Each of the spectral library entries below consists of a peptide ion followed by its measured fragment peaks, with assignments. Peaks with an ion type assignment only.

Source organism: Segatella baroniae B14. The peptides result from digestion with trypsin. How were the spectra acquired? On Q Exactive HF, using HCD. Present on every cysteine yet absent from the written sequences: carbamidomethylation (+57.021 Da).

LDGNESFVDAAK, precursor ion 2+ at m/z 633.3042
88.040=5 D immonium
120.081=12 F immonium
129.103=31 y1-H2O+
130.087=16 y1-NH3+
147.113=37 y1+
172.072=16 internal-GN
173.057=6 internal-DG
200.140=15 y2-H2O+
201.124=62 a2+
207.113=5 internal-SF-CO
218.150=28 y2+
229.119=70 b2+
235.108=7 internal-SF
244.093=9 internal-NE
286.140=23 b3+
287.099=11 internal-DGN
289.188=50 y3+
301.115=9 internal-GNE
362.172=7 internal-FVD
382.171=6 b4-H2O+
383.155=11 b4-NH3+
400.182=9 b4+
404.215=68 y4+
416.141=10 internal-DGNE
449.207=5 internal-SFVD
503.284=47 y5+
512.200=7 b5-NH3+
529.222=7 b5+
650.353=55 y6+
737.384=100 y7+
848.418=13 y8-H2O+
866.428=39 y8+
980.468=12 y9+
1020.475=10 y10-NH3+
1037.492=63 y10+
1134.515=5 y11-H2O+
1135.490=12 y11-NH3+
1152.518=44 y11+
P(correct): 0.99